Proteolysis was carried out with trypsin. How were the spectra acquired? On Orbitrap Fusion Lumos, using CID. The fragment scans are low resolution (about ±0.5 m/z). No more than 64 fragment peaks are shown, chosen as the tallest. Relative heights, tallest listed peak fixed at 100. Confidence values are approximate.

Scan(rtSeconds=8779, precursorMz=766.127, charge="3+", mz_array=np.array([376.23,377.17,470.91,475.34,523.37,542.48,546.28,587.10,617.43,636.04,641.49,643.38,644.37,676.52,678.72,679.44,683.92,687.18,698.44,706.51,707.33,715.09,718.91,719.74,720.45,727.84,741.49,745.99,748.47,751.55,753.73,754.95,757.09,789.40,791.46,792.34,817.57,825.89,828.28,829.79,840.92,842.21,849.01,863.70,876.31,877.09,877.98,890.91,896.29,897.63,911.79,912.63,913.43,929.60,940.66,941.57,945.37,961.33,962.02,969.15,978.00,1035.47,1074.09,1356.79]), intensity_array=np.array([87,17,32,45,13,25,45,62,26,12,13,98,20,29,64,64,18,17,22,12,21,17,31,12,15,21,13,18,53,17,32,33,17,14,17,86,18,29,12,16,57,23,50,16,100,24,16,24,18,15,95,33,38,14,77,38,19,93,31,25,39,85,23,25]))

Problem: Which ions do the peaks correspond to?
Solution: 376.23 = y1, 475.34 = y2, 546.28 = y3, 617.43 = y4, 940.66 = y7, 470.91 = y7(2+), 896.29 = y17(2+), 676.52 = b4, 929.60 = b7, 587.10 = b10(2+), 643.38 = b11(2+), 1356.79 = b12, 678.72 = b12(2+), 727.84 = b13(2+), 840.92 = b15(2+), 876.31 = b16(2+), 911.79 = b17(2+), 961.33 = b18(2+), 542.48 = b9-H2O(2+), 377.17 = y1 iso1, 941.57 = y7 iso1

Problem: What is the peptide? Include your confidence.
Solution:
- [+229.1629]-EM[+15.9949]GLPVGTAAIAPIIAAVK[+229.1629], probability 99%

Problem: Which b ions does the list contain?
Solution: b4, b7, b10, b11, b12, b13, b15, b16, b17 and b18.